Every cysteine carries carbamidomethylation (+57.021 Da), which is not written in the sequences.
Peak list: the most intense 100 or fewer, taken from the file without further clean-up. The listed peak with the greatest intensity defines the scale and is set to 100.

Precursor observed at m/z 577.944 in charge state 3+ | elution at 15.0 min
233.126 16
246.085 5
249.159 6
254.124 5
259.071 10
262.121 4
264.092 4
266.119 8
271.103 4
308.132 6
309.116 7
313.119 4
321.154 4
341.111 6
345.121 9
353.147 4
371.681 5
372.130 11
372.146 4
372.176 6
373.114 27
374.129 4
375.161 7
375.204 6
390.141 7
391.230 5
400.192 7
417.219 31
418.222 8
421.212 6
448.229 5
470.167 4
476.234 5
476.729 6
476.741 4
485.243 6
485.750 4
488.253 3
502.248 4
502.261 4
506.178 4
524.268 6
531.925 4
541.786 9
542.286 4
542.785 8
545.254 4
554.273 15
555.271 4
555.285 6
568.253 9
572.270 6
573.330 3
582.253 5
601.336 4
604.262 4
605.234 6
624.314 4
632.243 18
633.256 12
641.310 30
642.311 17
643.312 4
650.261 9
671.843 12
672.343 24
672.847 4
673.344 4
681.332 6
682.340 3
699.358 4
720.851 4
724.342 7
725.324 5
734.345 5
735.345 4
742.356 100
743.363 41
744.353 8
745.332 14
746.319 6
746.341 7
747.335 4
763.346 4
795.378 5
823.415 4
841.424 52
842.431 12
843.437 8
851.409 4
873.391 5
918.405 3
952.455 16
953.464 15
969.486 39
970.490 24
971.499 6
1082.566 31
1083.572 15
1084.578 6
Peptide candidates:
1. QM(+15.99)NPYIQVTSHQNR [confident]
Modifications: oxidation on M2
Formula: C72H114N24O24S
Monoisotopic mass: 1730.8159 Da
Bonds covered: 8 of 13
Protein match: Ubiquitin-like modifier-activating enzyme 1 (Uba1, Q02053)
Species: Mus musculus
Measured neutral mass: 1730.810 Da
Residues whose order the peaks leave open: Q1-N3, P4-Y5, Q12-R14
Peak identities:
259.07,b2-NH3
321.15,y5++
371.68,y6++
372.13,b3-H2O
373.11,b3-NH3
390.14,b3
400.19,y3-NH3
417.22,y3
418.22,y3 13C
421.21,y7++
448.23,y11+++
470.17,b4-NH3
476.23,y8-H2O++
476.73,y8-NH3++
485.24,y8++
502.26,internal PYIQ
541.79,y9++
542.29,y9++ 13C
554.27,y4
572.27,prec-NH3+++
632.24,b5-H2O
641.31,y5
642.31,y5 13C
643.31,y5 13C2
650.26,b5
671.84,y11++
724.34,y6-H2O
725.32,y6-NH3
735.35,a6
742.36,y6
743.36,y6 13C
745.33,b6-H2O
746.32,b6-NH3
746.34,b6-H2O 13C
763.35,b6
823.42,y7-H2O
841.42,y7
842.43,y7 13C
843.44,y7 13C2
873.39,b7-H2O
952.46,y8-NH3
953.46,y8-NH3 13C
969.49,y8
970.49,y8 13C
971.50,y8 13C2
1082.57,y9
1083.57,y9 13C
1084.58,y9 13C2

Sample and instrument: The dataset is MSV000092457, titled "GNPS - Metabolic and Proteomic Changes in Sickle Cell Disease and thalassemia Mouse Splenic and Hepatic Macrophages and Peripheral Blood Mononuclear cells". The sample was obtained from Mus musculus. The sample: material: spleen macrophages; health: beta-thalassemia; genotype: Hbbth3/+ (heterozygous beta1/beta2 globin deletion). Digest: trypsin. The mass spectrometer used for acquisition was timsTOF Pro 2.